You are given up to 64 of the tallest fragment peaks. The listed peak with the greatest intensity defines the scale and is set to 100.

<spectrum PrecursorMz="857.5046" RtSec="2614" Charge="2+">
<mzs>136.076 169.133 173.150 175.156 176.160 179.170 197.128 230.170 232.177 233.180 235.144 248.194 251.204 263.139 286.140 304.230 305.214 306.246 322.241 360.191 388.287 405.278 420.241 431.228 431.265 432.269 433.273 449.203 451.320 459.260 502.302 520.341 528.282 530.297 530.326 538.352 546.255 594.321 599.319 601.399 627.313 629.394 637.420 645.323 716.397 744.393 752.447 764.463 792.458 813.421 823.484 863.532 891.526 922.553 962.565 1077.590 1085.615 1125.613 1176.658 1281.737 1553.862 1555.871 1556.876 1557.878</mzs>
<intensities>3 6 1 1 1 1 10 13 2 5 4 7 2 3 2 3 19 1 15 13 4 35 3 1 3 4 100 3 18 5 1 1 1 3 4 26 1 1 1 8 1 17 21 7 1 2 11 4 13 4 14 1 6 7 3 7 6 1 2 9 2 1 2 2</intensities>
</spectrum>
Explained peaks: y1 451.32; y2 538.35; y3 637.42; y4 752.45; y5 823.48; y6 922.55; y7 1085.62; y9 1281.74; b1 433.27; b2 530.33; b3 629.39; b4 792.46; b5 891.53; b6 962.57; b7 1077.59; b8 1176.66; y2-H2O 520.34; a1 405.28; a3 601.40; a4 764.46; a5 863.53; PV-CO internal 169.13; PV internal 197.13; VY-CO internal 235.14; VY internal 263.14; VAD internal 286.14; PVY internal 360.19; YVAD internal 449.20; PVYV internal 459.26; PVYVA internal 530.30; PVYVAD internal 645.32; immonium Y 136.08; intact tag 305.21
Interpretation: (tmtpro)-QPVYVADVSK(tmtpro) (near certain, 99%)
Molecular formula: C66[13C]14H130N14[15N]4O22
Monoisotopic mass: 1712.9958 Da
Precursor mass error: -0.7 ppm
Matched intensity: 81%
Backbone bonds with an ion: 9 of 9
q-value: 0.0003
Protein match: NADH dehydrogenase [ubiquinone] 1 alpha subcomplex subunit 9, mitochondrial (Ndufa9, Q5BK63)
Residues: 238-247
Taxon: Rattus norvegicus
Precursor neutral mass: 1712.995 Da
Residues whose order the peaks leave open: none

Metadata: Sample organism: Rattus norvegicus. Proteins were cut into peptides with trypsin. Acquisition: HCD on Orbitrap Fusion.